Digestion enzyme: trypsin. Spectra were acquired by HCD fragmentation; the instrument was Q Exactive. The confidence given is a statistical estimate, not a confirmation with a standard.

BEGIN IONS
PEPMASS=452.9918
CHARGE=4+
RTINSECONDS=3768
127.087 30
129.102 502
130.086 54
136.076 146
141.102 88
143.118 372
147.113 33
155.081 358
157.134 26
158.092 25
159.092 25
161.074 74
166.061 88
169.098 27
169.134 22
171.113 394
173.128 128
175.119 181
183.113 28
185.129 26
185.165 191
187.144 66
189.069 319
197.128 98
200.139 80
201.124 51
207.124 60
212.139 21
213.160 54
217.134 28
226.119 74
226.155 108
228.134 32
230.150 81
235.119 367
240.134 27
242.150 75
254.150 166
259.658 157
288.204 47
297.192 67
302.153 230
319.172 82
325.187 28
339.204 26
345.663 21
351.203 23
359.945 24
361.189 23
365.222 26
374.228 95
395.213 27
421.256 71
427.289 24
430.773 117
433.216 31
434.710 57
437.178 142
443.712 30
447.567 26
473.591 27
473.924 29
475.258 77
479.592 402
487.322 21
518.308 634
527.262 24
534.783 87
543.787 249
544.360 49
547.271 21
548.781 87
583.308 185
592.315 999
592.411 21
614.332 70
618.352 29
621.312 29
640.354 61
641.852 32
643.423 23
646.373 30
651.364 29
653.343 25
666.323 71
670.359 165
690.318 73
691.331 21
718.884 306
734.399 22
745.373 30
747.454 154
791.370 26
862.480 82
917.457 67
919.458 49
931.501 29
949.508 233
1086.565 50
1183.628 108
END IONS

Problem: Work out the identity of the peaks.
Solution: 175.119 [y1+], 421.256 [y3+], 518.308 [y4+], 259.658 [y4++], 747.454 [y6+], 374.228 [y6++], 862.480 [y7+], 949.508 [y8+], 475.258 [y8++], 1086.565 [y9+], 543.787 [y9++], 1183.628 [y10+], 592.315 [y10++], 395.213 [y10+++], 641.852 [y11++], 670.359 [y12++], 718.884 [y13++], 479.592 [y13+++], 189.069 [b2+], 302.153 [b3+], 527.262 [b6+], 158.092 [y1-NH3+], 365.222 [y6-H2O++], 931.501 [y8-H2O+], 534.783 [y9-H2O++], 583.308 [y10-H2O++], 161.074 [a2+], 127.087 [internal PG-CO], 141.102 [internal AP-CO], 143.118 [internal GL-CO], 155.081 [internal PG], 157.134 [internal LA-CO], 169.098 [internal AP], 169.134 [internal VP-CO], 171.113 [internal GL], 185.129 [internal LA], 197.128 [internal VP], 207.124 [internal PH-CO], 212.139 [internal TK-H2O], 226.119 [internal APG], 226.155 [internal KP], 230.150 [internal TK], 235.119 [internal PH], 242.150 [internal GLA], 254.150 [internal PGV], 325.187 [internal APGV], 339.204 [internal GLAP], 351.203 [internal PGVP], 437.178 [internal PHSD], 666.323 [internal PHSDTK]

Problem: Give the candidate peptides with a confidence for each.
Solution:
1) MGLAPGVPHSDTKPFVR (99%)

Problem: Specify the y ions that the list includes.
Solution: y1, y3, y4, y6, y7, y8, y9, y10, y11, y12 and y13.

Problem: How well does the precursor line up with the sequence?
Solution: Error in ppm: -1.2 (calculated m/z 452.9924).